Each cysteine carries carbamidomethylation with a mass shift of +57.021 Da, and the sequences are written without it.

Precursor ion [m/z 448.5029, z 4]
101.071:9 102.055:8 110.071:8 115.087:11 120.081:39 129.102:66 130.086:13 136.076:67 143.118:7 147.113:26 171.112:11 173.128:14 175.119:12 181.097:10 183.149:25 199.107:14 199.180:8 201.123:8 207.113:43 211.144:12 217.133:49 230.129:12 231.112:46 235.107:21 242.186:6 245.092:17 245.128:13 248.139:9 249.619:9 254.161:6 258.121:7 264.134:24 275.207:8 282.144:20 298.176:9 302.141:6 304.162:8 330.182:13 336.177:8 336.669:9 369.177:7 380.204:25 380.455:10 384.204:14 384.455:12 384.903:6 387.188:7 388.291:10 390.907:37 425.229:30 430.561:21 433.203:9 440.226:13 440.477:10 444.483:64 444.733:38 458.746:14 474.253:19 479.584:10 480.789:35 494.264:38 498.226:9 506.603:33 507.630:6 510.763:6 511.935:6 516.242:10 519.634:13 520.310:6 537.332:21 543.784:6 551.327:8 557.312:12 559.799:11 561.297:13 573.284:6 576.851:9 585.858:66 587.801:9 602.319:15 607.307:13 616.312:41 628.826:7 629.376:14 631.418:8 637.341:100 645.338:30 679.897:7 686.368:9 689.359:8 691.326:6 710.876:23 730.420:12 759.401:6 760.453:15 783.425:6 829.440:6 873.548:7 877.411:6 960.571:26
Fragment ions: imm E at 102.055 | y1-H2O at 129.102 | y1-NH3 at 130.086 | imm Y at 136.076 | y1 at 147.113 | a2 at 207.113 | y5(3+) at 211.144 | b2 at 235.107 | y2 at 275.207 | internal-SPL at 298.176 | a3 at 304.162 | internal-PTTS at 387.188 | y3 at 388.291 | y10(3+) at 390.907 | b4 at 433.203 | y8(2+) at 480.789 | b5-H2O at 516.242 | y14(3+) at 519.634 | y9(2+) at 537.332 | y10-H2O(2+) at 576.851 | y10(2+) at 585.858 | y11(2+) at 629.376 | y5 at 631.418 | y12(2+) at 679.897 | y13(2+) at 730.420 | y6 at 760.453 | y8 at 960.571
Assignment: YAPTTSPLSIEKDIKK
Match probability: 0.99
Molecular formula: C81H135N19O26
Precursor mass error: -0.0 ppm

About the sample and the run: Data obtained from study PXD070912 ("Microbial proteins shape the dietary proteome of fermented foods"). The sample: material: tempeh; extract: SDS lysate, S-Trap tryptic peptides. The proteins underwent trypsin digestion. MS2 spectra: HCD, acquired on Orbitrap Exploris 480.